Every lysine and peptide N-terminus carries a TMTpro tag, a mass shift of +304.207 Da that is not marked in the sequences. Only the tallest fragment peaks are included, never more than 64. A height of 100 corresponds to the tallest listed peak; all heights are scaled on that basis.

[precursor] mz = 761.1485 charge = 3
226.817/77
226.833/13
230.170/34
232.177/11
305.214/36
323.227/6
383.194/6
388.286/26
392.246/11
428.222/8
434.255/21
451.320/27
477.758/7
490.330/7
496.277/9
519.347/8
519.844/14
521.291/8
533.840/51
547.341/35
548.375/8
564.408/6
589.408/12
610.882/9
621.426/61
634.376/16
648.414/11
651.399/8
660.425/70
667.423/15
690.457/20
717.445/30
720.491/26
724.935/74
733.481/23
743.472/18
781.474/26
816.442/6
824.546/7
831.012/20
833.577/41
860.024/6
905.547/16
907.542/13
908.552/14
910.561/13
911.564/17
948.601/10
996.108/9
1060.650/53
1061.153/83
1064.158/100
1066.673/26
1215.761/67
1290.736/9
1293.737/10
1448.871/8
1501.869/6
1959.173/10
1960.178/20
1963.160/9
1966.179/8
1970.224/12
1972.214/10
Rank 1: ST[+27.9949]LKPGLDLVGKI (80%) / S[+27.9949]TLKPGLDLVGKI (5%)
Protein's organism: Bdellovibrio bacteriovorus
Fragment annotation, taking the likeliest candidate: 305.214 [tag ion]; 383.194 [int(PGLD)]; 392.246 [b1]; 496.277 [int(PGLDL)]; 521.291 [b2]; 533.840 [b4 2+]; 564.408 [y2]; 610.882 [b6 2+]; 621.426 [y3]; 634.376 [b3]; 667.423 [b7 2+]; 720.491 [y4]; 724.935 [b8 2+]; 781.474 [b9 2+]; 824.546 [y10 2+]; 831.012 [b10 2+]; 833.577 [y5]; 948.601 [y6]; 1066.673 [b4]; 1215.761 [y9]; 1448.871 [b8]

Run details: The peptides come from proteins digested with trypsin. Acquisition instrument: Orbitrap Fusion Lumos.